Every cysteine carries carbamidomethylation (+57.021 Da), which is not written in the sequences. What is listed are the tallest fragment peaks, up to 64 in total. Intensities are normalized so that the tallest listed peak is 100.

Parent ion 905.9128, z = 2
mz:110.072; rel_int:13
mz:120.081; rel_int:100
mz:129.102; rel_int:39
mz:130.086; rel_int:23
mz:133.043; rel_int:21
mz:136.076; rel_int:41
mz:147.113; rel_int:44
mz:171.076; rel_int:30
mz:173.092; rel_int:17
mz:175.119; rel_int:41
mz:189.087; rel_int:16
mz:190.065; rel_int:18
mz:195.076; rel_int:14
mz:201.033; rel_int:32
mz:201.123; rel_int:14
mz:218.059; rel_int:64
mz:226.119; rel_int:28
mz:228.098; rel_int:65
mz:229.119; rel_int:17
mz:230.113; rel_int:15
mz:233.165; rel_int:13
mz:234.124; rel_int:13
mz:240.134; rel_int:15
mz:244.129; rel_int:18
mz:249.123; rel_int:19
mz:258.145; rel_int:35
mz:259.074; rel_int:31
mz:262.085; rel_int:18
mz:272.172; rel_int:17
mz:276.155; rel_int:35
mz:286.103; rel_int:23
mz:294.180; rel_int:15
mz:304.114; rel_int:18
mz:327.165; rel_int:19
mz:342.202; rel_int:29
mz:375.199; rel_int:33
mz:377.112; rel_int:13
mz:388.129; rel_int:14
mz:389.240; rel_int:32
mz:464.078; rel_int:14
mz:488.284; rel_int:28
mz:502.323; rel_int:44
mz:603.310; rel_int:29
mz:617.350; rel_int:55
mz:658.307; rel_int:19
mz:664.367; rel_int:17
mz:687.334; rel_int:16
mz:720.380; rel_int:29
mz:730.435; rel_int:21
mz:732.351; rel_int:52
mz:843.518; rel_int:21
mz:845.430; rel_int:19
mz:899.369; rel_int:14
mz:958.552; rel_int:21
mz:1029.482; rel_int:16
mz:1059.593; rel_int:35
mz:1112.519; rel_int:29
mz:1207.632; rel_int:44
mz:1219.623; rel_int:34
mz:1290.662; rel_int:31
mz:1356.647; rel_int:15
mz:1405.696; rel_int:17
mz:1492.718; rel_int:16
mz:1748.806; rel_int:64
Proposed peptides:
1) GCTSDACTDLIDLLEK (confident)
Modifications: only the fixed ones | Theoretical neutral mass: 1809.8125 Da | Precursor error: -0.8 ppm | Share of listed intensity explained: 40% | Cleavages seen: 14 of 15 | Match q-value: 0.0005
Marked peaks:
mz:110.072; rel_int:13; label:?
mz:120.081; rel_int:100; label:?
mz:129.102; rel_int:39; label:y1-H2O
mz:130.086; rel_int:23; label:y1-NH3
mz:133.043; rel_int:21; label:immonium C(cam)
mz:136.076; rel_int:41; label:?
mz:147.113; rel_int:44; label:y1
mz:171.076; rel_int:30; label:?
mz:173.092; rel_int:17; label:?
mz:175.119; rel_int:41; label:?
mz:189.087; rel_int:16; label:?
mz:190.065; rel_int:18; label:a2
mz:195.076; rel_int:14; label:?
mz:201.033; rel_int:32; label:?
mz:201.123; rel_int:14; label:?
mz:218.059; rel_int:64; label:b2
mz:226.119; rel_int:28; label:?
mz:228.098; rel_int:65; label:?
mz:229.119; rel_int:17; label:?
mz:230.113; rel_int:15; label:?
mz:233.165; rel_int:13; label:?
mz:234.124; rel_int:13; label:?
mz:240.134; rel_int:15; label:?
mz:244.129; rel_int:18; label:?
mz:249.123; rel_int:19; label:?
mz:258.145; rel_int:35; label:y2-H2O
mz:259.074; rel_int:31; label:?
mz:262.085; rel_int:18; label:?
mz:272.172; rel_int:17; label:?
mz:276.155; rel_int:35; label:y2
mz:286.103; rel_int:23; label:internal TSD-H2O
mz:294.180; rel_int:15; label:?
mz:304.114; rel_int:18; label:internal TSD
mz:327.165; rel_int:19; label:?
mz:342.202; rel_int:29; label:internal DLI
mz:375.199; rel_int:33; label:?
mz:377.112; rel_int:13; label:internal CTD
mz:388.129; rel_int:14; label:b4-H2O
mz:389.240; rel_int:32; label:y3
mz:464.078; rel_int:14; label:?
mz:488.284; rel_int:28; label:?
mz:502.323; rel_int:44; label:y4
mz:603.310; rel_int:29; label:?
mz:617.350; rel_int:55; label:y5
mz:658.307; rel_int:19; label:?
mz:664.367; rel_int:17; label:?
mz:687.334; rel_int:16; label:?
mz:720.380; rel_int:29; label:?
mz:730.435; rel_int:21; label:y6
mz:732.351; rel_int:52; label:?
mz:843.518; rel_int:21; label:y7
mz:845.430; rel_int:19; label:?
mz:899.369; rel_int:14; label:?
mz:958.552; rel_int:21; label:y8
mz:1029.482; rel_int:16; label:?
mz:1059.593; rel_int:35; label:y9
mz:1112.519; rel_int:29; label:?
mz:1207.632; rel_int:44; label:?
mz:1219.623; rel_int:34; label:y10
mz:1290.662; rel_int:31; label:y11
mz:1356.647; rel_int:15; label:?
mz:1405.696; rel_int:17; label:y12
mz:1492.718; rel_int:16; label:y13
mz:1748.806; rel_int:64; label:?

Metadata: Species in the dataset: Spodoptera frugiperda and Trichoplusia ni. Sample details: strain: Sf21; material: cells; extract: tryptic peptides, high pH reversed-phase prefractionated; method: MaxQuant Andromeda peak list, HCD FTMS. Digestion enzyme: trypsin. Fragment peaks have been charge-reduced to 1+ wherever their charge could be determined.